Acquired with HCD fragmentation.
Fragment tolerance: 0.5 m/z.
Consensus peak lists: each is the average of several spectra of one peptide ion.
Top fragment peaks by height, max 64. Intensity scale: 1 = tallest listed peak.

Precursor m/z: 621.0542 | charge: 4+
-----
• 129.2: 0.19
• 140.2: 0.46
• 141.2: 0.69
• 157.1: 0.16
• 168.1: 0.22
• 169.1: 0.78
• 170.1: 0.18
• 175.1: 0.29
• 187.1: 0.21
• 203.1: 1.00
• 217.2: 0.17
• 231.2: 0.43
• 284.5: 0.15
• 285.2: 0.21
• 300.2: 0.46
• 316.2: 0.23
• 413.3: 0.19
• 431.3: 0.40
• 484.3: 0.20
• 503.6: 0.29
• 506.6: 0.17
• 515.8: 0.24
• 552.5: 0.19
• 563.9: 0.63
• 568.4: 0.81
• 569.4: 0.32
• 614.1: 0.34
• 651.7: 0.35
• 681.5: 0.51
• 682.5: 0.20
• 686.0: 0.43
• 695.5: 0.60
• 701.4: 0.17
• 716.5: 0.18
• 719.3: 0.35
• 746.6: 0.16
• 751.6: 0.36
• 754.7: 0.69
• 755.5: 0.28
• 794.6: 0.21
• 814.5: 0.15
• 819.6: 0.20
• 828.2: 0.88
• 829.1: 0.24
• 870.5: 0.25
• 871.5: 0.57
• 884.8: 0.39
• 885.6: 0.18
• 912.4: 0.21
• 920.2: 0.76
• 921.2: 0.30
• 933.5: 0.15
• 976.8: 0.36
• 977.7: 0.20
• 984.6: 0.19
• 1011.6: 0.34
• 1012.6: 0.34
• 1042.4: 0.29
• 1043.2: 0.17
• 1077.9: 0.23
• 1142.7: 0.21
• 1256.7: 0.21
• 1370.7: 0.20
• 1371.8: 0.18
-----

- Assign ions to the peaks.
  175.1 [y1], 431.3 [y3], 568.4 [y4], 681.5 [y5], 794.6 [y6], 1011.6 [y8], 506.6 [y8(2+)], 1142.7 [y9], 1256.7 [y10], 1370.7 [y11], 686.0 [y11(2+)], 754.7 [y12(2+)], 503.6 [y12(3+)], 828.2 [y13(2+)], 552.5 [y13(3+)], 884.8 [y14(2+)], 920.2 [y15(2+)], 976.8 [y16(2+)], 651.7 [y16(3+)], 1042.4 [y17(2+)], 695.5 [y17(3+)], 1077.9 [y18(2+)], 231.2 [b2], 157.1 [y1-18], 413.3 [y3-18], 203.1 [a2], 300.2 [a3], 569.4 [y4 M+1], 682.5 [y5 M+1], 1371.8 [y11 M+1]

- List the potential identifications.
    TEPAMLAIFHNNMGC[Carbamidomethyl]ILHQQR - 0.99

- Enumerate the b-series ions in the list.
  b2.

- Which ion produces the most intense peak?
  The signal at m/z 203.1 corresponds to a2, namely the first 2 residues (TE), charge 1+, minus CO.

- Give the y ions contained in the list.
  y1, y3, y4, y5, y6, y8, y9, y10, y11, y12, y13, y14, y15, y16, y17 and y18.

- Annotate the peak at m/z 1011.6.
  The ion y8 accounts for m/z 1011.6: the last 8 residues (GCILHQQR), charge 1+.